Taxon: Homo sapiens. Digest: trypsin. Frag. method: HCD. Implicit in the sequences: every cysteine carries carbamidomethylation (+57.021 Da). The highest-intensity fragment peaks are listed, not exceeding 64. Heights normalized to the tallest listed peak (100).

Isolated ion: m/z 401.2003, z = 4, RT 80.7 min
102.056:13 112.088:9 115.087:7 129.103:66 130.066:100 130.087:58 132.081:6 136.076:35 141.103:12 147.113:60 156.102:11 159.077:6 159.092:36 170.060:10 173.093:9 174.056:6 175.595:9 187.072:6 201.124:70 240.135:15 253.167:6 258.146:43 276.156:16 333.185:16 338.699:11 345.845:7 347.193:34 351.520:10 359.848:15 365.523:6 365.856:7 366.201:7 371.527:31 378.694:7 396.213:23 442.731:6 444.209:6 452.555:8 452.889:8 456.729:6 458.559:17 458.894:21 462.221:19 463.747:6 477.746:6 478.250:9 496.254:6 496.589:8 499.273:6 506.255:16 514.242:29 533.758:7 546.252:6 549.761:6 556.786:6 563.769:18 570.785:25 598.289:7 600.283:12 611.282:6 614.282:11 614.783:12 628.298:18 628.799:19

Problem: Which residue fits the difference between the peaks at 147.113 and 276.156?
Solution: The step is 129.043; glutamate (E) has residue mass 129.043 and matches it.

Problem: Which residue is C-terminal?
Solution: It is lysine (K).

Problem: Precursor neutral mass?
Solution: 1600.772 Da, obtained as 4 × (m/z − 1.00728).

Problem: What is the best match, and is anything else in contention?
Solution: DIRSYRYWDAEK
Posterior probability: 0.99
Other possibilities: none in contention

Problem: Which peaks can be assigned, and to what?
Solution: 102.06: E immonium | 112.09: R-NH3 immonium | 129.10: y1-H2O+ | 130.09: y1-NH3+ | 136.08: Y immonium | 147.11: y1+ | 159.08: int(DA-CO) | 159.09: W immonium | 187.07: int(DA) | 201.12: a2+ | 258.15: y2-H2O+ | 276.16: y2+ | 347.19: y3+ | 396.21: b6++ | 444.21: y4-H2O+ | 458.56: y10+++ | 458.89: y10+++ isotope | 462.22: y4+ | 477.75: b7++ | 496.25: y11+++ | 496.59: y11+++ isotope | 506.26: int(RYW) | 570.79: b8++ | 600.28: y9-H2O++ | 628.30: b9++ | 628.80: b9++ isotope

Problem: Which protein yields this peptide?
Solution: Aspartate aminotransferase, cytoplasmic (GOT1, P17174), residues 155 to 166.

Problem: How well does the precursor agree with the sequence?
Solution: theoretical_mz=401.1981; error=+5.4 ppm.

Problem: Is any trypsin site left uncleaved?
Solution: It contains 2, located after R3 and R6.